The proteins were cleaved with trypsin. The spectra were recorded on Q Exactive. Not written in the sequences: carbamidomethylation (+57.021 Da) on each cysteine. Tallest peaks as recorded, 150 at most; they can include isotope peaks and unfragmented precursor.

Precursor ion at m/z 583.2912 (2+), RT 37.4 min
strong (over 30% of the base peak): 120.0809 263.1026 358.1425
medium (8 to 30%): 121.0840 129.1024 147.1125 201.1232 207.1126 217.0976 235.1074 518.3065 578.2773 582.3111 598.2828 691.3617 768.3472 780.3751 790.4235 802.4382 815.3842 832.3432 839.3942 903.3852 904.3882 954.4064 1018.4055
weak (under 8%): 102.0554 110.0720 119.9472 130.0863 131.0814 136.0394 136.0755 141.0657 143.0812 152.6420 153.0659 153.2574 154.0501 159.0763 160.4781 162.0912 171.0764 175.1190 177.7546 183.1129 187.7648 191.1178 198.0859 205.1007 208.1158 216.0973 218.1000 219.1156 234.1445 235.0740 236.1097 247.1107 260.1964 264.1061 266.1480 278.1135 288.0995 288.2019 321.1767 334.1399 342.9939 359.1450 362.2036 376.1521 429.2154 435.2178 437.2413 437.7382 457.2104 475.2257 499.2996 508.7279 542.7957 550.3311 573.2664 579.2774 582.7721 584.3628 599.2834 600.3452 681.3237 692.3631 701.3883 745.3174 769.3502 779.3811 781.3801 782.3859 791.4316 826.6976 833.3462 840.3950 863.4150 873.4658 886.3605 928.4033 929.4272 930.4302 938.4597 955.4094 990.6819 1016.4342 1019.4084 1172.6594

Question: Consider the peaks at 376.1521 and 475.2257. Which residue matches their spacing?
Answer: A residue mass of 99.0684, that of valine (V), matches the observed gap of 99.0736.

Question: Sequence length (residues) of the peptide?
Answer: Length: 10 residues.

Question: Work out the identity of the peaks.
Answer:
* 147.1125 = y1 +K
* 362.2036 = y3 +NT
* 578.2773 = y5 +SE
* 691.3617 = y6 +I
* 790.4235 = y7 +V
* 376.1521 = b3 +EVM(+15.99)
* 475.2257 = b4 +V
* 129.1024 = y1-H2O
* 130.0863 = y1-NH3
* 873.4658 = y8-CH4SO
* 358.1425 = b3-H2O
* 457.2104 = b4-H2O
* 102.0554 = a1
* 201.1232 = a2
* 359.1450 = b3-H2O 13C
* 579.2774 = y5 13C
* 692.3631 = y6 13C
* 791.4316 = y7 13C

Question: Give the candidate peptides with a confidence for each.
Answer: EVM(+15.99)VISENTK
Reliability: 99%
Likely interfering peptide: FDASM(+15.99)YNSSK (2+, m/z 583.24): y2 234.1445, b2 263.1026, y3 321.1767, b3 334.1399, y4 435.2178, y5 598.2828, y6 745.3174, y8 903.3852